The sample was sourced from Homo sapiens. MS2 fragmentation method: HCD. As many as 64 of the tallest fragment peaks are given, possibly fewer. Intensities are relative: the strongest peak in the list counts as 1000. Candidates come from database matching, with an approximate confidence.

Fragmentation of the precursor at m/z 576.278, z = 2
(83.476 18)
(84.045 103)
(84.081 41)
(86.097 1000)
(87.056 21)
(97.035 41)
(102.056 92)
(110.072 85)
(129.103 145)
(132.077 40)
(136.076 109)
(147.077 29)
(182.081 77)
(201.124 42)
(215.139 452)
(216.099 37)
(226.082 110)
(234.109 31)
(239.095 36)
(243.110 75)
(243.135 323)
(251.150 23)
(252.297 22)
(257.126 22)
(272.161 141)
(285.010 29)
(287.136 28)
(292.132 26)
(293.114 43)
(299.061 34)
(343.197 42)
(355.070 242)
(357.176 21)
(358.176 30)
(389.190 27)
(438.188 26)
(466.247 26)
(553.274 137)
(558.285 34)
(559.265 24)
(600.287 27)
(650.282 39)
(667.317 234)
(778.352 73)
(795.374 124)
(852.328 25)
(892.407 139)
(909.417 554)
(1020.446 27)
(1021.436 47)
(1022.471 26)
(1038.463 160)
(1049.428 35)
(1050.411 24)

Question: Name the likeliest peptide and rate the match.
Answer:
1. IENQNSRQY | 99%

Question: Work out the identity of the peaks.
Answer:
ion	m/z
imm E-H2O	84.045
imm L/I	86.097
imm N	87.056
imm E	102.056
imm Y	136.076
y1	182.081
a2	215.139
internal NQ	243.110
b2	243.135
y2-H2O	292.132
y2-NH3	293.114
b3	357.176
y6-H2O(2+)	389.190
y3	466.247
y4	553.274
y5-NH3	650.282
y5	667.317
y6-NH3	778.352
y6	795.374
y7	909.417
y8-H2O	1020.446
y8-NH3	1021.436
y8	1038.463